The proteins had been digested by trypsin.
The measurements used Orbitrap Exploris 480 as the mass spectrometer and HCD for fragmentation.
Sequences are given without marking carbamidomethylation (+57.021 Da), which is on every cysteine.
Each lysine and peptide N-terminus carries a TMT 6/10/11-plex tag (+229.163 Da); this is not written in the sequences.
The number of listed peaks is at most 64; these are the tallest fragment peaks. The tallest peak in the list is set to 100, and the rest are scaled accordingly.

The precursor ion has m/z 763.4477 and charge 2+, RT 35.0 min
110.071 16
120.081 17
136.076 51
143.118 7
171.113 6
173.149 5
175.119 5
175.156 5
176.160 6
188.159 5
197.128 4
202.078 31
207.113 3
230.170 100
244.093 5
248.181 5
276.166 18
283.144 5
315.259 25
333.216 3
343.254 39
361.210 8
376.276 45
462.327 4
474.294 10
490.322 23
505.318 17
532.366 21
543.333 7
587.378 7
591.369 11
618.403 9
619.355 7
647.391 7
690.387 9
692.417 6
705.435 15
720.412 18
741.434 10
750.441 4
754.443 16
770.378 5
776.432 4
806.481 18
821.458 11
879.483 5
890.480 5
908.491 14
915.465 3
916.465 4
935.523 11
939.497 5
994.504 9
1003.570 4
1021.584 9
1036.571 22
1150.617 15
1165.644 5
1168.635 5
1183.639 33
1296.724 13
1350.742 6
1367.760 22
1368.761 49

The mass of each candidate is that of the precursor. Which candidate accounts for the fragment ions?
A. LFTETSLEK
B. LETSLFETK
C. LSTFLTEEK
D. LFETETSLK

A, peptide LFTETSLEK. How many b and y ions match? 16 for A, 4 for B, 6 for C and 9 for D.

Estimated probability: 0.99
Peak annotations:
120.081: imm. F
230.170: cleaved tag
315.259: a1
343.254: b1
376.276: y1
462.327: a2
490.322: b2
505.318: y2
591.369: b3
618.403: y3
692.417: a4
705.435: y4
720.412: b4
754.443: prec-H2O^2
806.481: y5
821.458: b5
890.480: b6-H2O
908.491: b6
935.523: y6
1003.570: b7-H2O
1021.584: b7
1036.571: y7
1150.617: b8
1183.639: y8